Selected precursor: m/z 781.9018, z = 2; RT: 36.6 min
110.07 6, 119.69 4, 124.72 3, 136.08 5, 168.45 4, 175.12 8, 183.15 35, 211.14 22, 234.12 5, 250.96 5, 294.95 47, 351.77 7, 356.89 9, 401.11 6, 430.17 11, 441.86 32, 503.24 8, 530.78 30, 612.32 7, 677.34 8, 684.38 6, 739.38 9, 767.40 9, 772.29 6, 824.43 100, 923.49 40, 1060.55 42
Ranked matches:
1) PIYEHVGYTTLNR, near certain, 99%
Formula: C71H107N19O21 | Calculated mass: 1561.7889 Da | Bonds covered: 6 of 12 | From protein: N-chimaerin (CHN1, P15882) | Neutral mass: 1561.789 Da
Fragment annotation: 110.07 -> imm. H; 136.08 -> imm. Y; 175.12 -> y1; 183.15 -> a2; 211.14 -> b2; 430.17 -> YEH internal; 503.24 -> b4; 530.78 -> y9++; 739.38 -> b6; 767.40 -> y6; 824.43 -> y7; 923.49 -> y8; 1060.55 -> y9

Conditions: Sample: Homo sapiens. Fragmentation mode: HCD.